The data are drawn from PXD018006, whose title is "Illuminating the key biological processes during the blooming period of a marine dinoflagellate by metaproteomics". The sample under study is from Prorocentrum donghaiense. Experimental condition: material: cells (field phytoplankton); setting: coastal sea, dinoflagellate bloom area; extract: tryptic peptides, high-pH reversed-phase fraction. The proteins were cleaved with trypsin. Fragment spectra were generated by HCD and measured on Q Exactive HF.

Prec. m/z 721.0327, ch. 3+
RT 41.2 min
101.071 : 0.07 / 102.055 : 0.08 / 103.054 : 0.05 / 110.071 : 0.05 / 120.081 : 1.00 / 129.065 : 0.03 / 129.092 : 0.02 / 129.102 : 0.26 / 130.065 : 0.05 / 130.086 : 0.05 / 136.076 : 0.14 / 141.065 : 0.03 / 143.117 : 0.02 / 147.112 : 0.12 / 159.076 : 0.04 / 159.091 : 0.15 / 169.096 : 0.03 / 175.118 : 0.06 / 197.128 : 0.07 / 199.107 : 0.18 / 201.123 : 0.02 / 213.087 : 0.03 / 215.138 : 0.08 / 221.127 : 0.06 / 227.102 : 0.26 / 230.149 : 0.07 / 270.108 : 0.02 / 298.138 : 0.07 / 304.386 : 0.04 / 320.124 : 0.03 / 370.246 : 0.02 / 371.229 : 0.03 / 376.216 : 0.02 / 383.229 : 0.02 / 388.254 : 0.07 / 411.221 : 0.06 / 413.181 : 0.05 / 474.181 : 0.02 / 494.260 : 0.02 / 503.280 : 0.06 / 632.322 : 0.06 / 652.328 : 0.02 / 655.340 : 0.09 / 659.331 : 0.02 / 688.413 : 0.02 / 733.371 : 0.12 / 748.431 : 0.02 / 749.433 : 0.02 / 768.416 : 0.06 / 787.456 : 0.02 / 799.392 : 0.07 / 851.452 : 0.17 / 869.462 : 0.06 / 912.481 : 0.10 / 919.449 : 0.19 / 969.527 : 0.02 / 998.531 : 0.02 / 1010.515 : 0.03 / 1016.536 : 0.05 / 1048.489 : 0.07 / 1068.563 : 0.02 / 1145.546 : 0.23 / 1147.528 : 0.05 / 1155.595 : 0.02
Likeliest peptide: GATKPAEITFPEWTEDQLK (0.99)
PTMs: none
Elemental formula: C98H149N23O32
Theoretical neutral mass: 2160.0739 Da
Cleavages seen: 12 of 18
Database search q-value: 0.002
Order taken from the database: G1-A2, T3-E7, Q17-L18
Annotation: 147.112 [y(1)], 388.254 [y(3)], 503.280 [y(4)], 632.322 [y(5)], 733.371 [y(6)], 919.449 [y(7)], 1048.489 [y(8)], 1145.546 [y(9)], 129.065 [b(2)], 655.340 [b(7)], 768.416 [b(8)], 869.462 [b(9)], 1016.536 [b(10)], 129.102 [y(1)-18], 130.086 [y(1)-17], 370.246 [y(3)-18], 371.229 [y(3)-17], 851.452 [b(9)-18], 998.531 [b(10)-18], 101.071 [a(2)], 169.096 [PA internal], 197.128 [IT-18 internal], 199.107 [PE-28 internal], 215.138 [IT internal], 227.102 [PE internal], 230.149 [TK internal], 298.138 [PAE internal], 411.221 [PAEI internal], 413.181 [PEW internal], 474.181 [TEDQ internal], 102.055 [imm(E)], 120.081 [imm(F)], 159.091 [imm(W)]